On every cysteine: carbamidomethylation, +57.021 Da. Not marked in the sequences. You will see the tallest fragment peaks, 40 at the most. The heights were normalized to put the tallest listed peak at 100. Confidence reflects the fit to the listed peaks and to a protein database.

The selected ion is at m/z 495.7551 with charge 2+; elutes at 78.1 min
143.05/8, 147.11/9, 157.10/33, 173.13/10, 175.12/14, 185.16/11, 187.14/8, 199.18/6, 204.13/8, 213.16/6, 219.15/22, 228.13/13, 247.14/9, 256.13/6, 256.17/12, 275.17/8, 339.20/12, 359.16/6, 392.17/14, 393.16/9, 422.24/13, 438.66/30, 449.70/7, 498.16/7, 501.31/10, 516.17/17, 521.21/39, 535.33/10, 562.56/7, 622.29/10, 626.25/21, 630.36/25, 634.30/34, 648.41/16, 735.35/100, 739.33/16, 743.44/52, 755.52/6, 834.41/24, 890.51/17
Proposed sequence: [Carbamyl]-LVTIECGR
Estimated confidence: 99%
Mods: carbamylation on the N-terminus
Precursor error: -0.8 ppm
Precursor neutral mass: 989.496 Da
Assigned peaks: b1 at 157.10, y1 at 175.12, b2 at 256.17, b3-18 at 339.20, y3 at 392.17, y4 at 521.21, y5 at 634.30, y6 at 735.35, y7 at 834.41

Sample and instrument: Sample species: Homo sapiens. Sample details: strain: NB4; material: cells; medium: RPMI-1640; method: label-free nanoLC-MS/MS, Q Exactive, Top10 HCD. The proteins underwent trypsin digestion. Ion dissociation was performed by HCD.